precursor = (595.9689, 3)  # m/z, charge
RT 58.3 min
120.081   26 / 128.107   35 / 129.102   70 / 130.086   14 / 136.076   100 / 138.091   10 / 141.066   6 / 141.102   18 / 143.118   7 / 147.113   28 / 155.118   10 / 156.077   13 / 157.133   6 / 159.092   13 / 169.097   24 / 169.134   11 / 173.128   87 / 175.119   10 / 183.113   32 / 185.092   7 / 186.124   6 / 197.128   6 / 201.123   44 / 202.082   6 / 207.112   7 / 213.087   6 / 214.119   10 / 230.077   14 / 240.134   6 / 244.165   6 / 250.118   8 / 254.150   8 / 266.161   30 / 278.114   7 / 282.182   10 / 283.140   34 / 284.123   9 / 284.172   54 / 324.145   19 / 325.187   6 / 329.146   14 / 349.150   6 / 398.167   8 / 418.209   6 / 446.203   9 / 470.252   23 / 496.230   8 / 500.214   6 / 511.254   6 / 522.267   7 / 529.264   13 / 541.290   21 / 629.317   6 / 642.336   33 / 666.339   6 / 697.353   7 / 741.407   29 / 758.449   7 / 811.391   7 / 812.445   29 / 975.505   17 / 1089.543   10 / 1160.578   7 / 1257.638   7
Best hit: VTVNDPANYAVTAWHK [very high]
Modified residues: none
Chemical formula: C81H120N22O24
Error: +0.2 ppm
Matched intensity: 82%
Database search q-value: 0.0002
From protein: Conserved domain protein (TDE_0571, Q73Q72)
Protein positions: 253-268
Neutral mass: 1784.885 Da
Annotated peaks: 147.113 y1 | 284.172 y2 | 470.252 y3 | 541.290 y4 | 642.336 y5 | 741.407 y6 | 812.445 y7 | 975.505 y8 | 1089.543 y9 | 1160.578 y10 | 1257.638 y11 | 629.317 y11++ | 201.123 b2 | 529.264 b5 | 697.353 b7 | 811.391 b8 | 129.102 y1-H2O | 130.086 y1-NH3 | 266.161 y2-H2O | 183.113 b2-H2O | 282.182 b3-H2O | 511.254 b5-H2O | 173.128 a2 | 141.102 int(PA-CO) | 169.097 int(PA) | 185.092 int(DP-CO) | 186.124 int(VN-CO) | 202.082 int(ND-CO) | 213.087 int(DP) | 214.119 int(VN) | 230.077 int(ND) | 250.118 int(NY-CO) | 278.114 int(NY) | 283.140 int(PAN) | 284.123 int(DPA) | 324.145 int(WH) | 329.146 int(VND) | 349.150 int(ANY) | 398.167 int(NDPA) | 446.203 int(PANY) | 496.230 int(TAWH) | 136.076 imm Y | 159.092 imm W

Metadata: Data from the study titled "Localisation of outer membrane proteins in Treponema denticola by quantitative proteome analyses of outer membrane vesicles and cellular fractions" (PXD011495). The sample was prepared from Treponema denticola ATCC 35405. Sample details: strain: ATCC 35405. Proteins were cut into peptides with trypsin. Acquired on Q Exactive.